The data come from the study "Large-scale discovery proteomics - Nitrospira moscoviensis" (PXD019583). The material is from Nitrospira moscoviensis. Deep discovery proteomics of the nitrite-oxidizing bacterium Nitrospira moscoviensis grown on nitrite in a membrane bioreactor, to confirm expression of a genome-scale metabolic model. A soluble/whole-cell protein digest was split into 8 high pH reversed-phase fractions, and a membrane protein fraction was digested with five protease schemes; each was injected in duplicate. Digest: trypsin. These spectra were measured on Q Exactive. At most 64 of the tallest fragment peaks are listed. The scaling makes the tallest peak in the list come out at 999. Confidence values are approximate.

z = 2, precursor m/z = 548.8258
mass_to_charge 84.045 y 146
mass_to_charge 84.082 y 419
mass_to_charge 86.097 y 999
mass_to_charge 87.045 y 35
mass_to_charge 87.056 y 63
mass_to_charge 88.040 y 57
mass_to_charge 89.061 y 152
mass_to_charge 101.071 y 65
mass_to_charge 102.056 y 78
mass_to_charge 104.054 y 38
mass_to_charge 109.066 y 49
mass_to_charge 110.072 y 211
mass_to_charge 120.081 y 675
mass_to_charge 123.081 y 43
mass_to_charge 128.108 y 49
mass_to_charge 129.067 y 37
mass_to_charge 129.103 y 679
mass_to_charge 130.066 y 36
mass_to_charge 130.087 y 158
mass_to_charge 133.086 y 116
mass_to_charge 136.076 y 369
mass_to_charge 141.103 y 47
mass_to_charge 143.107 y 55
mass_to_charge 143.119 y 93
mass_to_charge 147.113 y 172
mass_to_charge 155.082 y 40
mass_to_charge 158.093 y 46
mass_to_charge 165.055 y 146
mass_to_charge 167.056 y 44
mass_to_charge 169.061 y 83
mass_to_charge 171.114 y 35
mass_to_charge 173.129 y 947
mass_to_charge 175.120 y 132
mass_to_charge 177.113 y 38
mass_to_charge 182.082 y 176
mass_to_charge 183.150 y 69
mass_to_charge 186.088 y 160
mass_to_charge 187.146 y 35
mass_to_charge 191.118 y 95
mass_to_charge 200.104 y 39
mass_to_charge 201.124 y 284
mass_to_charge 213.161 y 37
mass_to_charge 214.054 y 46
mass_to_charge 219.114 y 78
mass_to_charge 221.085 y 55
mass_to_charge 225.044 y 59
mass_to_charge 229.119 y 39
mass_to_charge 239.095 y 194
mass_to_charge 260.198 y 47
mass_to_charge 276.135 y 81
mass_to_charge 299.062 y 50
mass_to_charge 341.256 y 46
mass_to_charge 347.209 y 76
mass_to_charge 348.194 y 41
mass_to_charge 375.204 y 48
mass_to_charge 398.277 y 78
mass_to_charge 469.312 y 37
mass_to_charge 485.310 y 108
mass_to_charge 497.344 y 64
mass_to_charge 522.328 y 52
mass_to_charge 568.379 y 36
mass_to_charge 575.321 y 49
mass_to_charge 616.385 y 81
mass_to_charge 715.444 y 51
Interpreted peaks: y1 at 182.082, y4 at 522.328, b2 at 201.124, b3 at 348.194, b6 at 575.321, a2 at 173.129, int AG-CO at 101.071, int AG at 129.067, int FA-CO at 191.118, int LV at 213.161, int FA at 219.114, int FAG at 276.135, int VKL at 341.256, int FAGV at 375.204, int GVKL at 398.277, immonium K-NH3 at 84.082, immonium L/I at 86.097, immonium F at 120.081, immonium Y at 136.076
Suggested sequence: SIFAGVKLVY
ID confidence: 0.90
PTMs: none
Molecular formula: C54H85N11O13
Calculated mass: 1095.6328 Da
Mass error: +3.8 ppm
Share of listed intensity explained: 53%
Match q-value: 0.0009
Organism: Nitrospira moscoviensis
Neutral mass: 1095.637 Da
Residues whose order the peaks leave open: S1-I2, A4-V6, K7-V9